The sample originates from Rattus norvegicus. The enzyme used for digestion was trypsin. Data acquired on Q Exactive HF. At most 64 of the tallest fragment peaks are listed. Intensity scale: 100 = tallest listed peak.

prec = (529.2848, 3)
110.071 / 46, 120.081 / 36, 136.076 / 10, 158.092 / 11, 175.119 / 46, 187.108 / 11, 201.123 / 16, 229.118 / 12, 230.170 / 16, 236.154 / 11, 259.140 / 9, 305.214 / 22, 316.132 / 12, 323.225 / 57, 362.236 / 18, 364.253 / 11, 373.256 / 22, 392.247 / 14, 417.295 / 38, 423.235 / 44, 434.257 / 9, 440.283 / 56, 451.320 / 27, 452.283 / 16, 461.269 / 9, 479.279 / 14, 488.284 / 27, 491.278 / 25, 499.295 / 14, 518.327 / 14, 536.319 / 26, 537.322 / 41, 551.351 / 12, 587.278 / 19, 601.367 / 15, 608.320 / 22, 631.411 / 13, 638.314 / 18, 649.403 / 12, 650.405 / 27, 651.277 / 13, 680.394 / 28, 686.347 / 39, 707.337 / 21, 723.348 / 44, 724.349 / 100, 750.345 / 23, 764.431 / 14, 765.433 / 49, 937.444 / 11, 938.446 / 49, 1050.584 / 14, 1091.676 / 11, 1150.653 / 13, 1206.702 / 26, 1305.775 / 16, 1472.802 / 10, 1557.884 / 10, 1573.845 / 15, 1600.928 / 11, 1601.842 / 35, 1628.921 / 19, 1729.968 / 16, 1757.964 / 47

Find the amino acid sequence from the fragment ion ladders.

The uncharged mass of the precursor at m/z 529.2848 (3+) is 1584.833 Da.

Here is the y series, read from the C-terminus and starting from water plus a proton (19.018):
y1 175.119: +156.101 = R
y3 423.235: +248.116 = a mass that would fit F + T
y4 536.319: +113.084 = L/I
y5 649.403: +113.084 = L/I
y6 764.431: +115.028 = D
Gap between the last y ion and the whole peptide (MH+): 821.41 = a gap, not read here

b series (read from the N-terminus; start 1.007, a proton):
b1 392.247: +391.240 = S with the terminal +304.21
b2 479.279: +87.032 = S
b3 608.320: +129.041 = E
b4 723.348: +115.028 = D
b6 937.444: +214.096 = a mass that would fit D + V

Given the precursor mass, the b ion at 723.348 and the y ion at 764.431 break bonds that are 99.07 apart: V

These singly charged ions give only part of the sequence: (+304.21)-SSEDVDLL[gap 248.116]R. L is written for L/I.

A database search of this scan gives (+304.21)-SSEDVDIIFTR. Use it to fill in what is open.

FT accounts for the 248.116 gap (calc. 248.116).
Its calculated mass is 1584.832 Da, and the precursor gives 1584.833.

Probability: 99%
Identified fragments:
mz,ion
175.119,y1 +R
423.235,y3 +FT
536.319,y4 +I
649.403,y5 +I
764.431,y6 +D
392.247,b1 +(+304.21)-S
479.279,b2 +S
608.320,b3 +E
723.348,b4 +D
937.444,b6 +VD
158.092,y1-NH3
259.140,y2-NH3
461.269,b2-H2O
364.253,a1
120.081,Imm-F
305.214,intact tag